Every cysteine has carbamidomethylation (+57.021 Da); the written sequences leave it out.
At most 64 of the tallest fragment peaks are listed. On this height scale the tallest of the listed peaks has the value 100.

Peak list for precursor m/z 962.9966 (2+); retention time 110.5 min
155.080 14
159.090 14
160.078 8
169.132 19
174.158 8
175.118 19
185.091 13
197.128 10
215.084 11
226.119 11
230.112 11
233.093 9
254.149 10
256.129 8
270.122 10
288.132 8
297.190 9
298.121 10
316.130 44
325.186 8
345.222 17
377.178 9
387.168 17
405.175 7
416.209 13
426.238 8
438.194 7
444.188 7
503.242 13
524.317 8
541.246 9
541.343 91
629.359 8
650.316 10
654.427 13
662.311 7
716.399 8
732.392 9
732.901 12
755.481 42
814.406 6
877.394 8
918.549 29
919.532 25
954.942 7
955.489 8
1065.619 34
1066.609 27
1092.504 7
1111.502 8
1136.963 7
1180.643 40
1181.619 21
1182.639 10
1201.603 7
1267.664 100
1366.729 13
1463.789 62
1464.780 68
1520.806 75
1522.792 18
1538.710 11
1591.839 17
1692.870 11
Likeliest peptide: MTTAGPVSDFYTLPVGIR 99%
PTMs: none | Formula: C87H137N21O26S | Calculated monoisotopic mass: 1923.9764 Da | Share of listed intensity explained: 70% | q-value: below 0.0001 | Measured neutral mass: 1923.979 Da | Order not fixed by the main ion series: M1-T2, P14-V15, G16-I17
Annotation: 155.08 int GP | 169.13 int PV-CO | 175.12 y1 | 197.13 int PV | 215.08 b2-H2O | 226.12 int AGP | 230.11 int TAG | 233.09 b2 | 254.15 int GPV | 316.13 b3-H2O | 325.19 int AGPV | 345.22 y3 | 387.17 b4-H2O | 405.18 b4 | 444.19 b5-H2O | 524.32 y5-NH3 | 541.25 b6-H2O | 541.34 y5 | 654.43 y6 | 732.39 y13++ | 755.48 y7 | 918.55 y8 | 1065.62 y9 | 1180.64 y10 | 1267.66 y11 | 1366.73 y12 | 1463.79 y13 | 1464.78 y13 isotope | 1520.81 y14 | 1591.84 y15 | 1692.87 y16

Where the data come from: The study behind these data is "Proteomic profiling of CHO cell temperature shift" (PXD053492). Sample origin: Cricetulus griseus. Recorded for this sample: strain: CHO-K1 (monoclonal antibody producing); material: cells; medium: SFM-II; treatment: temperature shift to 31 °C. The protein sample was treated with trypsin for digestion. Spectra were recorded on Orbitrap Eclipse using HCD fragmentation.